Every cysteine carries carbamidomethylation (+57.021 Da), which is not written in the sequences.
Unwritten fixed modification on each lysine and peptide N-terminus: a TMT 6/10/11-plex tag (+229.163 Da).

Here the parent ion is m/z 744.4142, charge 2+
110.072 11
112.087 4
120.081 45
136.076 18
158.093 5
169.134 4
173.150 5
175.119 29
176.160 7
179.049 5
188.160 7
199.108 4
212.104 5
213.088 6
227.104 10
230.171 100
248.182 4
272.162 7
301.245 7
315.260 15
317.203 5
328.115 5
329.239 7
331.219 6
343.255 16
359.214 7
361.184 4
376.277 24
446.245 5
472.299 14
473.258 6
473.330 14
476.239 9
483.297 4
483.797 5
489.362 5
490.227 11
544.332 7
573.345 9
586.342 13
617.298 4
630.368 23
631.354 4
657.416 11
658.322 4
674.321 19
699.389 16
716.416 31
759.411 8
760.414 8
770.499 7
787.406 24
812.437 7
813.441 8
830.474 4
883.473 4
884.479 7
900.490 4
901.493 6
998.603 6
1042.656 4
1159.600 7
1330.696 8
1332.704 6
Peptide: VNTLILDEADR
Certainty: good
Mods: only the fixed ones
Chemical formula: C61[13C]4H111N16[15N]O22
Theoretical neutral mass: 1486.8194 Da
Error: -3.7 ppm
Cleavages seen: 7 of 10
Observed mass: 1486.814 Da
Stretches of unproven order: N2-T3, L6-D7, A9-D10
Marked peaks: 230.171 -> cleaved tag; 175.119 -> y1; 490.227 -> y4; 657.416 -> b4; 544.332 -> b3; 1159.600 -> y10; 770.499 -> b5; 301.245 -> a1; 329.239 -> b1; 998.603 -> b7; 158.093 -> y1-NH3; 361.184 -> y3; 112.087 -> imm. R-NH3

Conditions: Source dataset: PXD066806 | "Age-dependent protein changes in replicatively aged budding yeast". The sample was obtained from Saccharomyces cerevisiae. The study asks which nuclear proteins change in abundance in the earliest stages of replicative aging in budding yeast. Nuclei from young daughter cells (about 0-2 generations) and moderately aged mother cells (about 6-7 generations) from mini-chemostat aging devices were compared by TMT proteomics, with 5 biological replicates per group multiplexed together. The sample: strain: BY4743 (diploid); material: isolated nuclei. The protein sample was treated with trypsin for digestion. Measurements were performed with Q Exactive as the instrument.